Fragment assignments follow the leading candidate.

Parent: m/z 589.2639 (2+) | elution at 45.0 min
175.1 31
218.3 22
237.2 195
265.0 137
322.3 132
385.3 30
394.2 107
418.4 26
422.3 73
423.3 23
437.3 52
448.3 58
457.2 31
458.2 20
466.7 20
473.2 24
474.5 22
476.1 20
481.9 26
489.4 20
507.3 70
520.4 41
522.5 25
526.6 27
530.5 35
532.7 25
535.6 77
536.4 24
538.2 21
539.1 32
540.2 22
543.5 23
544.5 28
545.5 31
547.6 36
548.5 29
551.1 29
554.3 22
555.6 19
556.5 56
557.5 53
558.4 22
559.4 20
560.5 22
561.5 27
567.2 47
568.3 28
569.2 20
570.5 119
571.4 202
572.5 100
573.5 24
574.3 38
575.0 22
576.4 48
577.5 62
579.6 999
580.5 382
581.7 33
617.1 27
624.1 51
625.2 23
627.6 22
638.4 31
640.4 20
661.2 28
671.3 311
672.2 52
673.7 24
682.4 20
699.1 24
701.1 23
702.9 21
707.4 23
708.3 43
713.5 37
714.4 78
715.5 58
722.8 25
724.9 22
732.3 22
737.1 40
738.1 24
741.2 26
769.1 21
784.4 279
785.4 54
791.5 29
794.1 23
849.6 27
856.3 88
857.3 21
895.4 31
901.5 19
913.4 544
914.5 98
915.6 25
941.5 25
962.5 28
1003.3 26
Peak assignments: [(175.1, "y1"), (322.3, "y2"), (671.3, "y5"), (784.4, "y6"), (913.4, "y7"), (265.0, "b2"), (394.2, "b3"), (507.3, "b4"), (856.3, "b7"), (1003.3, "b8"), (895.4, "y7-H2O"), (237.2, "a2"), (672.2, "y5 iso1"), (785.4, "y6 iso1"), (857.3, "b7 iso1"), (914.5, "y7 iso1")]
Best match: TYELSM(ox)DFR, 99%
Modified residues: oxidation on M6 | Mass error: +1.0 ppm | Protein: Aminopeptidase N (A0A8W8MFB7) | Position in protein: 215-223 | Protein's organism: Magallana gigas | Neutral mass: 1176.513 Da | Order not fixed by the main ion series: T1-Y2, S5-D7

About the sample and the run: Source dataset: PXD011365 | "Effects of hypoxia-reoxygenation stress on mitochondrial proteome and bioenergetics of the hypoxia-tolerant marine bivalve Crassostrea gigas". Organism(s): Magallana gigas. Experimental condition: material: gill mitochondria. Peptides were produced with trypsin as the protease. Peptides were fragmented with CID. The fragment scans are low resolution (about ±0.5 m/z).